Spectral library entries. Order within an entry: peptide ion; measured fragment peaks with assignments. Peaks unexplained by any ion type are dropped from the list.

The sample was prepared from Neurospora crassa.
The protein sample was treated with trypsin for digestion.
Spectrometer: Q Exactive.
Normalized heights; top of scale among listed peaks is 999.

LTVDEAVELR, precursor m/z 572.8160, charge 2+
<pre>
102.055[84] "imm E"
143.118[78] "int(AV-CO)"
158.092[129] "y1-NH3"
171.113[199] "int(AV)"
173.128[350] "int(TV-CO)"
175.119[539] "y1"
183.113[97] "int(TV-H2O)"
187.108[80] "int(VD-CO)"
187.144[600] "a2"
197.128[370] "b2-H2O"
201.123[192] "int(TV)"
215.102[105] "int(VD)"
215.139[388] "b2"
229.117[84] "int(VE)"
245.076[107] "int(DE)"
271.177[85] "y2-NH3"
288.203[502] "y2"
296.196[85] "b3-H2O"
316.113[157] "int(DEA)"
316.151[68] "int(TVD)"
415.183[98] "int(VDEA)"
417.246[118] "y3"
516.314[202] "y4"
587.353[471] "y5"
698.384[108] "y6-H2O"
716.393[645] "y6"
831.419[999] "y7"
930.489[665] "y8"
1031.536[218] "y9"
</pre>
Probability correct: 0.99

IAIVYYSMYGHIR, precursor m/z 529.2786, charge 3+
<pre>
104.053[104] "imm M"
110.071[130] "imm H"
136.076[999] "imm Y"
157.133[759] "a2"
175.119[309] "y1"
185.128[890] "b2"
185.164[304] "int(IV-CO)"
213.159[177] "int(IV)"
235.144[247] "int(VY-CO)"
263.139[121] "int(VY)"
284.196[98] "int(AIV)"
288.202[156] "y2"
298.212[175] "b3"
482.283[194] "y4"
645.349[259] "y5"
776.383[172] "y6"
863.417[544] "y7"
1026.479[333] "y8"
1189.540[198] "y9"
</pre>
Probability correct: 0.99